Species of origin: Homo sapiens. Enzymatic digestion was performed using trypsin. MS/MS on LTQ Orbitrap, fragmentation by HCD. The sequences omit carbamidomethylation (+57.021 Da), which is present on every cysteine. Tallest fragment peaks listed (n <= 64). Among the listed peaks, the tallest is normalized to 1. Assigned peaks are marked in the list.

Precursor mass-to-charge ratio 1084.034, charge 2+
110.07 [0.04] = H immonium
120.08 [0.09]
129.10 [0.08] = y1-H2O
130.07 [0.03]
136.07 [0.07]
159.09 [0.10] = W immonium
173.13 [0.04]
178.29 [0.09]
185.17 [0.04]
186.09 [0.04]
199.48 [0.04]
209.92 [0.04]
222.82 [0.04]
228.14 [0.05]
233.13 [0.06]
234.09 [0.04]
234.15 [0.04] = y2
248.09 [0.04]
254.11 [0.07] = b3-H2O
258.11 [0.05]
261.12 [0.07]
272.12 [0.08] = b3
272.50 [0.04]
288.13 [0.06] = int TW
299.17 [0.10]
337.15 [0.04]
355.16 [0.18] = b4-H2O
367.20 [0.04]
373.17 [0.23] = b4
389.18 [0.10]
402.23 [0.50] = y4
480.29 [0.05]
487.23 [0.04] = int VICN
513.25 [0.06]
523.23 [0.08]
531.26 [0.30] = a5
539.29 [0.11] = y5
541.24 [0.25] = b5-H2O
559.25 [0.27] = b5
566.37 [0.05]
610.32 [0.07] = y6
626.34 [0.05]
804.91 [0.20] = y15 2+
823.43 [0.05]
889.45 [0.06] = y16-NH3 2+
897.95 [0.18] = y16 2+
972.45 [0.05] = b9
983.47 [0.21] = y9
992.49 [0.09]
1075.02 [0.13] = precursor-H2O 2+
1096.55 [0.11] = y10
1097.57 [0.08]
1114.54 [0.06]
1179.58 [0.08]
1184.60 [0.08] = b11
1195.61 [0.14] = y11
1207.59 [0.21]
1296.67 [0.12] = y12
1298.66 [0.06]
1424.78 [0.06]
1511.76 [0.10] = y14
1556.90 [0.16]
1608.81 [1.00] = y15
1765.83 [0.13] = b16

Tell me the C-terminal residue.
Lysine, written K.

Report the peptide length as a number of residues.
20 residues in total.

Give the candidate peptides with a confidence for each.
PSSTWPSQTVICNVAHPASK
Match probability: 99%
Other contenders: none

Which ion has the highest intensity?
The peak at m/z 1608.81 is assigned to y15, which represents the last 15 residues (PSQTVICNVAHPASK), charge 1+.

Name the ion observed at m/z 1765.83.
m/z 1765.83 is b16: the first 16 residues (PSSTWPSQTVICNVAH), charge 1+.

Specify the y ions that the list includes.
y2, y4, y5, y6, y9, y10, y11, y12, y14, y15 and y16.

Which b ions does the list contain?
b3, b4, b5, b9, b11 and b16.